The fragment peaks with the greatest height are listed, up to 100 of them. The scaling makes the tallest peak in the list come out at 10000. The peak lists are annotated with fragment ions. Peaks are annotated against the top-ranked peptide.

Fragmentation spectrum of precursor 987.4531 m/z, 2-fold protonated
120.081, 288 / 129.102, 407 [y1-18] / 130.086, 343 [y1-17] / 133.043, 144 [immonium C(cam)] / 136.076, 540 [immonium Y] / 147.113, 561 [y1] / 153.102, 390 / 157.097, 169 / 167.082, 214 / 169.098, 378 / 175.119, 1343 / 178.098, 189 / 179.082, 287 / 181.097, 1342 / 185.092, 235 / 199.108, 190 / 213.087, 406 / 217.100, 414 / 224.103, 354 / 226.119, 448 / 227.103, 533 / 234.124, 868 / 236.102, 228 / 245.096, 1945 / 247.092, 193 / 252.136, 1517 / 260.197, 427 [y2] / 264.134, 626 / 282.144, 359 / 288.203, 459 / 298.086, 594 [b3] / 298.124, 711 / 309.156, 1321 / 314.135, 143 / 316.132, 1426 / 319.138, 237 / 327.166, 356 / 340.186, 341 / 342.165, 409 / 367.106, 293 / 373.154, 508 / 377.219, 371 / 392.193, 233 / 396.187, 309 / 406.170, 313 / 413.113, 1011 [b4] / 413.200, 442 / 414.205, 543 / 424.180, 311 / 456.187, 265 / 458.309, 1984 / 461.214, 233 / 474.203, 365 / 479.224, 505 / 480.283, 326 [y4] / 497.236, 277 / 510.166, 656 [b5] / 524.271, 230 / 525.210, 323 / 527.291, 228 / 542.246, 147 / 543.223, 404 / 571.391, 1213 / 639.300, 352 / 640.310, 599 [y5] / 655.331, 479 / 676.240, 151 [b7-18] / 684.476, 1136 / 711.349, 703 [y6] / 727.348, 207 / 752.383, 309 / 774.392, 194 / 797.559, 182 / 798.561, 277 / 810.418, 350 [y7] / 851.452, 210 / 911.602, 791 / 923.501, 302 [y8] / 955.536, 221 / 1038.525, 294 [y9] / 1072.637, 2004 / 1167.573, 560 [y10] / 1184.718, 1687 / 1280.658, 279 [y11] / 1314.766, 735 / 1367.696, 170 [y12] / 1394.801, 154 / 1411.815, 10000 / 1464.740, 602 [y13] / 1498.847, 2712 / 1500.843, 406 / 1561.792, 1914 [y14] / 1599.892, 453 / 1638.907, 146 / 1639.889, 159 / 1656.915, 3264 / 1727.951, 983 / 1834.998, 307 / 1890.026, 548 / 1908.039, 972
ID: C[+39.9949]GPDPPSIEDIVAC[+57.0215]GYLK - likely
Precursor neutral mass: 1972.892 Da

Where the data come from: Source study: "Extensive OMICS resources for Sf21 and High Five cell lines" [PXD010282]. Species listed for the study: Spodoptera frugiperda and Trichoplusia ni. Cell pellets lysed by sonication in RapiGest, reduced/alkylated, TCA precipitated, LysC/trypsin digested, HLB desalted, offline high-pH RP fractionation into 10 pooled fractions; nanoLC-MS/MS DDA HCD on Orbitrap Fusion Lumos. Digestion enzyme: trypsin. Note that fragments of known charge are reported as if singly charged.